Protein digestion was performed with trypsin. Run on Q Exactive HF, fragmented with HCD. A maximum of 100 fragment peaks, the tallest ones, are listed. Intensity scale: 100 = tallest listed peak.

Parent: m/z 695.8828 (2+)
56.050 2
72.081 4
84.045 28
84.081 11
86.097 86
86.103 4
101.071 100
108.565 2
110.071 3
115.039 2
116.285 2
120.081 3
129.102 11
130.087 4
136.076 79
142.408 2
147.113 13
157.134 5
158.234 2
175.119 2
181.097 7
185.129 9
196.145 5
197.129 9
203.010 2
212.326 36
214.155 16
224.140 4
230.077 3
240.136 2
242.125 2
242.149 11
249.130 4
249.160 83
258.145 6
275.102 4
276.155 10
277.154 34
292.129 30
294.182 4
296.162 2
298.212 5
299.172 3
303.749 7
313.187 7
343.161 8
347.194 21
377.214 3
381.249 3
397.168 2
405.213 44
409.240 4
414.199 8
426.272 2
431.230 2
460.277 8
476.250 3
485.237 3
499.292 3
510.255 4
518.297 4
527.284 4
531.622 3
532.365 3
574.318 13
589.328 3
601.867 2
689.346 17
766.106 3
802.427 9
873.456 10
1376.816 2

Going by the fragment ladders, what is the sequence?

Neutral precursor mass: 1389.751 Da, from m/z 695.8828 at charge 2+.

y ladder, read from the C-terminal end, beginning with water plus a proton (19.018):
y1 147.113: +128.095 = K
y2 276.155: +129.042 = E
y3 347.194: +71.039 = A
y4 460.277: +113.083 = L/I
y5 574.318: +114.041 = N
y6 689.346: +115.028 = D
y7 802.427: +113.081 = L/I
The whole peptide (MH+) lies 588.33 above the last y ion, matching residues left unassigned

The b ladder begins at 1.007 (a proton) and is read from the N-terminus:
b2 277.154: +276.147 = a mass that would fit L/I + Y
b3 405.213: +128.059 = Q
b4 518.297: +113.084 = L/I
b5 589.328: +71.031 = A

Together the steps give {276.147}QLALDNLAEK, with each open stretch written as its mass. L stands for leucine or isoleucine, which have the same mass.

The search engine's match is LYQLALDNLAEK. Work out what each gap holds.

- LY: calculated 276.147, observed 276.147
The peptide's calculated mass is 1389.750 Da.

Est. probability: 99%
What each peak is: E-H2O immonium = 84.045; K-NH3 immonium = 84.081; L/I immonium = 86.097; Q immonium = 101.071; y1-H2O = 129.102; y1-NH3 = 130.087; Y immonium = 136.076; y1 = 147.113; int(LA-CO) = 157.134; int(LA) = 185.129; int(QL-CO) = 214.155; int(DN) = 230.077; int(QL) = 242.149; a2 = 249.160; y2-H2O = 258.145; y2 = 276.155; b2 = 277.154; int(YQ) = 292.129; int(LAL) = 298.212; int(NLA) = 299.172; int(QLA) = 313.187; int(LDN) = 343.161; y3 = 347.194; a3 = 377.214; b3 = 405.213; int(ALDN) = 414.199; int(QLAL) = 426.272; y4 = 460.277; int(YQLA) = 476.250; b4 = 518.297; y5 = 574.318; b5 = 589.328; y6 = 689.346; y7 = 802.427